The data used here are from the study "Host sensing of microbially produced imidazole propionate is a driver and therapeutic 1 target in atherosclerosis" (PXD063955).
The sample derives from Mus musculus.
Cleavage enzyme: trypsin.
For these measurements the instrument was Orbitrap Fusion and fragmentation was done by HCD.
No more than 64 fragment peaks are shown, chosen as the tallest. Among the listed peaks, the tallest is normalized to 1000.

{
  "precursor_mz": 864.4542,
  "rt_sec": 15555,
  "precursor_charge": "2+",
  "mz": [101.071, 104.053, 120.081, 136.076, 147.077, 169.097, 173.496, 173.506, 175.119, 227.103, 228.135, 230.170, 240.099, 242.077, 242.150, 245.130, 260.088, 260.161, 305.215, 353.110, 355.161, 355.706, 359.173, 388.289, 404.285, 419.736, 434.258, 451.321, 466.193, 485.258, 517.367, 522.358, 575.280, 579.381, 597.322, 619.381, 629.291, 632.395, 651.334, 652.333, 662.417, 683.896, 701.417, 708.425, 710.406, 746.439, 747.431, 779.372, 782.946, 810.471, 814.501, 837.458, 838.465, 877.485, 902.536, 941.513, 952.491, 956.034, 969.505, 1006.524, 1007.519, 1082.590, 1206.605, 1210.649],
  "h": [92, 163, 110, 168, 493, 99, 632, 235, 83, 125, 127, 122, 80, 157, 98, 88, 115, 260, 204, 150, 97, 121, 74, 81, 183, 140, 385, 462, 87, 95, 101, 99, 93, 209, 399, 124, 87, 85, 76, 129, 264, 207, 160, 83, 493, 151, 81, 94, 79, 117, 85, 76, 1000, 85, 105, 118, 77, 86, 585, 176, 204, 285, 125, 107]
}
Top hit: [TMTpro]-EYLQMLQNGSLQ [99%]
Calculated monoisotopic mass: 1726.8885 Da
From protein: Cysteine--tRNA ligase, cytoplasmic (Cars1, Q9ER72)
Location: 820-831
Identified fragments:
* 101.071 = imm(Q)
* 104.053 = imm(M)
* 136.076 = imm(Y)
* 147.077 = y1
* 242.150 = y2-H2O
* 260.161 = y2
* 305.215 = intact tag
* 434.258 = b1
* 597.322 = b2
* 629.291 = y6-NH3
* 710.406 = b3
* 810.471 = a4
* 838.465 = b4
* 941.513 = a5
* 969.505 = b5
* 1082.590 = b6
* 1210.649 = b7
Likely co-fragmented peptide: [TMTpro]-GPLELSPAYGPPGSALGFPESSR, 3+, precursor 864.12. Ions: y1 175.119, y5 575.280, b4 701.417, y7 779.372, b5 814.501